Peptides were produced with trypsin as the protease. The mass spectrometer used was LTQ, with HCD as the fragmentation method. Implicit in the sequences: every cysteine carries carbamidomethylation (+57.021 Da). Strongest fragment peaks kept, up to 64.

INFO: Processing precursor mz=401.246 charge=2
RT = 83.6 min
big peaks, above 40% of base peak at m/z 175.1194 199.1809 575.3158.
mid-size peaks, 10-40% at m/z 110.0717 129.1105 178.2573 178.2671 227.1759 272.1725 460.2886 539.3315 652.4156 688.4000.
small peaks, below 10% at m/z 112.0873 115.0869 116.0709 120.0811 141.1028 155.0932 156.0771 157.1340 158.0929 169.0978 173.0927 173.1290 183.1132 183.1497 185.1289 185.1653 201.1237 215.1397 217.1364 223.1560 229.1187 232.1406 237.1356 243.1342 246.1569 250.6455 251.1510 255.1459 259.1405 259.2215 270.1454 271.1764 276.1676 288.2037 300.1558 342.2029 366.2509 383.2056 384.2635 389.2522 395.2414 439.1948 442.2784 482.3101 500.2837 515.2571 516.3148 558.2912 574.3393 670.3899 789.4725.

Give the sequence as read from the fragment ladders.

At charge 2+, a precursor m/z of 401.246 gives a neutral mass of 800.477 Da.

For the y series, read from the C-terminus and start from water plus a proton (19.018):
y1 175.1194: +156.1016 = R
y2 276.1676: +101.0482 = T
y3 389.2522: +113.0846 = L/I
y4 460.2886: +71.0364 = A
y5 575.3158: +115.0272 = D
y6 688.4000: +113.0842 = L/I
Remaining mass between the last y ion and MH+: 113.08 = L/I

Series: b; read from: N-terminus; start: a proton (1.007):
b2 227.1759: +226.1686 = a mass that would fit L/I + L/I
b3 342.2029: +115.0270 = D

The matched peptide reads LLDALTR and has a calculated mass of 800.476 Da. Telling L from I takes more than these masses.

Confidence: confident
Fragment annotation:
* 175.1194 = y1
* 276.1676 = y2
* 389.2522 = y3
* 460.2886 = y4
* 575.3158 = y5
* 688.4000 = y6
* 227.1759 = b2
* 342.2029 = b3
* 158.0929 = y1-NH3
* 259.1405 = y2-NH3
* 442.2784 = y4-H2O
* 558.2912 = y5-NH3
* 670.3899 = y6-H2O
* 199.1809 = a2
* 157.1340 = internal-AL-CO
* 185.1289 = internal-AL
* 201.1237 = internal-LD-CO
* 215.1397 = internal-LT
* 229.1187 = internal-LD
* 300.1558 = internal-LDA
* 112.0873 = imm R-NH3